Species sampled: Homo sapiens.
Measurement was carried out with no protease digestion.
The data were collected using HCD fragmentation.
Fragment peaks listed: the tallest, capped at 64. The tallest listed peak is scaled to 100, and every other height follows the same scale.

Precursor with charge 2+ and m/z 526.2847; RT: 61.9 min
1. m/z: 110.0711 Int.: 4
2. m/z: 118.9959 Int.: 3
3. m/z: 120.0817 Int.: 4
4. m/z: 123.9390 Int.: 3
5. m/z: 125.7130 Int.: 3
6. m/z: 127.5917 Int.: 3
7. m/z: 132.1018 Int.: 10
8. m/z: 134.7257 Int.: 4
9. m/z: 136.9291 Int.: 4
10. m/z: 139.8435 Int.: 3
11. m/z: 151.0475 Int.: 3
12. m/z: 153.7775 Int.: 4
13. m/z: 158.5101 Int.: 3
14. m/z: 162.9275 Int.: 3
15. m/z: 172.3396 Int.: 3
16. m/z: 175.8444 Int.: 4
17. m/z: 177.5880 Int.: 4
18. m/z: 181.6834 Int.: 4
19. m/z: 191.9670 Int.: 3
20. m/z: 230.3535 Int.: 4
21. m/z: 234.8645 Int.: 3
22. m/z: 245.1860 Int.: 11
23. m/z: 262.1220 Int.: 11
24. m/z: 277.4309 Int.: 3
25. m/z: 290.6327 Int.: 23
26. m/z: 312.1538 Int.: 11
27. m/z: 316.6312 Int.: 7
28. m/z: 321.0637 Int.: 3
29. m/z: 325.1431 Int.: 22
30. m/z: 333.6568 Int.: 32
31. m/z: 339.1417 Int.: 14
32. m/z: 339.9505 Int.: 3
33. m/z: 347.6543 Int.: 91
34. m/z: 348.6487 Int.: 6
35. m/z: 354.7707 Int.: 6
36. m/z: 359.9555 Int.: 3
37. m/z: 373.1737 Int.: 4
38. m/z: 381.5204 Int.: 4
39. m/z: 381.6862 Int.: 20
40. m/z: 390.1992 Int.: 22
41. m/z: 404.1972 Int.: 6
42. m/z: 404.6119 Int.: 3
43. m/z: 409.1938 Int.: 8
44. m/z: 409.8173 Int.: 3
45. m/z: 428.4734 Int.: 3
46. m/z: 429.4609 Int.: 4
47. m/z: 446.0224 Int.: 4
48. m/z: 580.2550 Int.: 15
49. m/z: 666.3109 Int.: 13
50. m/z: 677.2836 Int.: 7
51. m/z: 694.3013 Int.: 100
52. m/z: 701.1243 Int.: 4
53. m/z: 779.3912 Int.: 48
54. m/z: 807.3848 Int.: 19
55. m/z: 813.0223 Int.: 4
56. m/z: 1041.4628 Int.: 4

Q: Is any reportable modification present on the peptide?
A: No, there is none to report.

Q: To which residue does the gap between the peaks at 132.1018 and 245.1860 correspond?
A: The gap amounts to 113.0842; the matching residue is leucine or isoleucine (L/I) at residue mass 113.0841.

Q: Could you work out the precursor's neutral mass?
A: It is 1050.555 Da, since (m/z − 1.00728) × 2 gives that value.

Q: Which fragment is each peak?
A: 132.1018 is y1 +L; 245.1860 is y2 +L; 409.1938 is b3 +DRH; 262.1220 is b4(2+) +N; 580.2550 is b5 +G; 290.6327 is b5(2+); 694.3013 is b6 +N; 347.6543 is b6(2+); 807.3848 is b7 +I; 404.1972 is b7(2+); 339.1417 is b6-17(2+); 666.3109 is a6; 779.3912 is a7; 110.0711 is imm. H

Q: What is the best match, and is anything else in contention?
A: DRHNGNILL, firm, 99%

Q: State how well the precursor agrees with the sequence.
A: The calculated value is m/z 526.2858, and the resulting error is -2.1 ppm.